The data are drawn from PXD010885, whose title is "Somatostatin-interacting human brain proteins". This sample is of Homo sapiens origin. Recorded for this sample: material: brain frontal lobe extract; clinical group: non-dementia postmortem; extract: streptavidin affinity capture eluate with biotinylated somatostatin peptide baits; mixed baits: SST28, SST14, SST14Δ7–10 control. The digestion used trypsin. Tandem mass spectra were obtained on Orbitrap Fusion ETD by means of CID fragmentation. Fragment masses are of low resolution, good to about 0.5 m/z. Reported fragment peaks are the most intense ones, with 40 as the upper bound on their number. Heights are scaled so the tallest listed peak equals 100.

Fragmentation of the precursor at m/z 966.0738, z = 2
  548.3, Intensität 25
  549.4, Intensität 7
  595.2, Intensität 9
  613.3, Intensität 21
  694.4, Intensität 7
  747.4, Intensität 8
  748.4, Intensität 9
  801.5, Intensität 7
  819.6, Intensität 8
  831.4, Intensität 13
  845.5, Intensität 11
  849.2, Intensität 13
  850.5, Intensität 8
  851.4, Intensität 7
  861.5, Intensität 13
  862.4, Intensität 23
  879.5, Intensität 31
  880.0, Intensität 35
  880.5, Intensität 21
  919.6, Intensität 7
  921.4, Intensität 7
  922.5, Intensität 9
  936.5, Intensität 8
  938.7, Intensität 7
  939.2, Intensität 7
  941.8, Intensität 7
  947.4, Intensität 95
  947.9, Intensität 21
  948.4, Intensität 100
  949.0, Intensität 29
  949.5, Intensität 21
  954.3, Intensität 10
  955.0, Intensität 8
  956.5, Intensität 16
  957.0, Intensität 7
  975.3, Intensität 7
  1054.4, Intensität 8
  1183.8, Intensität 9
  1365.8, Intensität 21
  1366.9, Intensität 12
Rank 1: (+304.21)-LLYAFAEATVPK(+304.21)
Certainty: high, 90%
Formula: C78[13C]14H147N19[15N]2O23
Calculated monoisotopic mass: 1930.1389 Da
Precursor error: -3.0 ppm
Explained intensity: 32%
Cleavages seen: 5 of 11
Protein: Propionyl-CoA carboxylase beta chain, mitochondrial (PCCB, P05166)
Location: 415-426
Organism: Homo sapiens
Stretches of unproven order: L1-Y3, A4-A6, T9-V10, P11-K12
Identified fragments: 548.3 (y2), 549.4 (y2 M+1), 694.4 (b3), 747.4 (b4-H2O), 748.4 (y4), 801.5 (y5-H2O), 819.6 (y5), 948.4 (y6), 957.0 (precursor-H2O 2+), 1183.8 (b8), 1365.8 (b10-H2O), 1366.9 (b10-H2O M+1)